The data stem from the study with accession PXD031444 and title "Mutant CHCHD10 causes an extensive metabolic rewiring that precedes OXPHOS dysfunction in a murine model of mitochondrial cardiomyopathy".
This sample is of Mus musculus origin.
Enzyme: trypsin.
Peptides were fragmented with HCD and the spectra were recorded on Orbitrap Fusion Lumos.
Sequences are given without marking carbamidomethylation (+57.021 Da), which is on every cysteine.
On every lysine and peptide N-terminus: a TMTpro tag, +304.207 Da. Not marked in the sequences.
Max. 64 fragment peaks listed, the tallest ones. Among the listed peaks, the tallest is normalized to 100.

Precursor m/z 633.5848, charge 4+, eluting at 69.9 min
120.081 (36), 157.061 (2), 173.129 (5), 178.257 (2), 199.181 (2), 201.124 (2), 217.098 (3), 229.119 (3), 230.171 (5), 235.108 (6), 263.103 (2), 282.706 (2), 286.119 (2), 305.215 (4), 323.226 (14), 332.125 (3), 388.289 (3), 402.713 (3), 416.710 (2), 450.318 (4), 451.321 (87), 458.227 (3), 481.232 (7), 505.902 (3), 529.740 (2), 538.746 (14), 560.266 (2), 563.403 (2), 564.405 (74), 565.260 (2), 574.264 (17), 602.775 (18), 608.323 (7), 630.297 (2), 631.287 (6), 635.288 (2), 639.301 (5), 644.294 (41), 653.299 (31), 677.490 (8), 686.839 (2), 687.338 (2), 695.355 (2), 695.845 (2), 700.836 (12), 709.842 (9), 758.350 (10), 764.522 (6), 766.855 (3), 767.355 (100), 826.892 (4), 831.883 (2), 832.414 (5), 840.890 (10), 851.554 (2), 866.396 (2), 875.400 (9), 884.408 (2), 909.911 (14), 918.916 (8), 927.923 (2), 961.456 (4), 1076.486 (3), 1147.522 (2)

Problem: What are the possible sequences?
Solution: TSDSHEDAGTLDFSSLLK (prob. 99%)

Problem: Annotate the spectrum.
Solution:
- b12++, 767.355
- y1, 451.321
- y2, 564.405
- b10-H2O++, 644.294
- immonium F, 120.081
- b10++, 653.299
- b9++, 602.775
- b8++, 574.264
- b7++, 538.746
- b11-H2O++, 700.836
- b13++, 840.890
- b12-H2O++, 758.350
- b11++, 709.842
- b14-H2O++, 875.400
- b15-H2O++, 918.916
- y3, 677.490
- b3, 608.323
- b6++, 481.232
- y4, 764.522
- internal FS, 235.108
- b5, 832.414
- internal SL-CO, 173.129
- cleaved tag, 305.215
- b6, 961.456
- b7, 1076.486
- internal LD, 229.119
- internal FS-H2O, 217.098
- b5++, 416.710
- b13-H2O++, 831.883
- internal SL, 201.124
- y2++, 282.706
- b8, 1147.522
- b4, 695.355
- b15++, 927.923
- b14++, 884.408
- y5, 851.554
- b8-H2O++, 565.260
- b7-H2O++, 529.740
- internal DF, 263.103

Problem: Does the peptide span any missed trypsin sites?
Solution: The peptide contains none.

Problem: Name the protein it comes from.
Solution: Myosin-binding protein C, cardiac-type (Mybpc3, Q3UIK0), residues 289 to 306.